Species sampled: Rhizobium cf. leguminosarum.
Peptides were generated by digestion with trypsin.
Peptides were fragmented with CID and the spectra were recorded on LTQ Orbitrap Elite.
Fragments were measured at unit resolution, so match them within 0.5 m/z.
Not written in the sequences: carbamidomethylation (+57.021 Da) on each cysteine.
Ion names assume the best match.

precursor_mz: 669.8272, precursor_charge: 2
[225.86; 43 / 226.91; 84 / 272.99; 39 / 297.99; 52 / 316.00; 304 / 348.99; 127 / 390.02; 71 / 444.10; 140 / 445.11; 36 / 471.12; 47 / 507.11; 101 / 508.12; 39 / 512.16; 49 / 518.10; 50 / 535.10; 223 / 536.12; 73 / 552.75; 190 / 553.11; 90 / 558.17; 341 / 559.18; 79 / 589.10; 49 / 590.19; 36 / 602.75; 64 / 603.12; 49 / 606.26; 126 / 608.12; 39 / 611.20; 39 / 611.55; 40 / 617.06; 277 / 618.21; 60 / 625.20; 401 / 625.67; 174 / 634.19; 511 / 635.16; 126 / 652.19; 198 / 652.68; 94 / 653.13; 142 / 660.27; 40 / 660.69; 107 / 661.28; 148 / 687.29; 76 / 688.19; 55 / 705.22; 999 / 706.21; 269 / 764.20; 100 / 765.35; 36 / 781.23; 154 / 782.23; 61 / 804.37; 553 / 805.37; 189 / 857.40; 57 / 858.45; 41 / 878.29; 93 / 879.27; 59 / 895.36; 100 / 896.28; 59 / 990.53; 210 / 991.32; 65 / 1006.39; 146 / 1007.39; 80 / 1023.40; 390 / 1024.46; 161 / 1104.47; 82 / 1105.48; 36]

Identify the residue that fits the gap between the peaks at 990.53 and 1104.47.
The gap is 113.94, which matches asparagine (N), residue mass 114.04.

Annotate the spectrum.
  316.00 y3 +PEA
  444.10 y4 +K
  558.17 y5 +N
  705.22 y6 +F
  804.37 y7 +V
  990.53 y8 +W
  1104.47 y9 +N
  552.75 y9^2
  348.99 b3 +AYN
  535.10 b4 +W
  634.19 b5 +V
  781.23 b6 +F
  895.36 b7 +N
  1023.40 b8 +K
  297.99 y3-H2O
  687.29 y6-H2O
  518.10 b4-NH3
  617.06 b5-NH3
  764.20 b6-NH3
  878.29 b7-NH3
  1006.39 b8-NH3
  507.11 a4
  625.20 b10^2 or y10-H2O^2
  660.69 precursor-H2O^2
  445.11 y4+i
  536.12 b4+i
  559.18 y5+i
  618.21 b5-NH3+i
  635.16 b5+i
  706.21 y6+i
  765.35 b6-NH3+i
  782.23 b6+i
  805.37 y7+i
  879.27 b7-NH3+i
  896.28 b7+i
  1007.39 b8-NH3+i
  1024.46 b8+i
  1105.48 y9+i

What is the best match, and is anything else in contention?
* AYNWVFNKPEA, probability 99%

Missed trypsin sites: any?
Count: 0.

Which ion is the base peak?
The peak at m/z 705.22 belongs to y6, i.e. the last 6 residues (FNKPEA), charge 1+.

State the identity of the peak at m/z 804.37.
The peak at m/z 804.37 belongs to y7, i.e. the last 7 residues (VFNKPEA), charge 1+.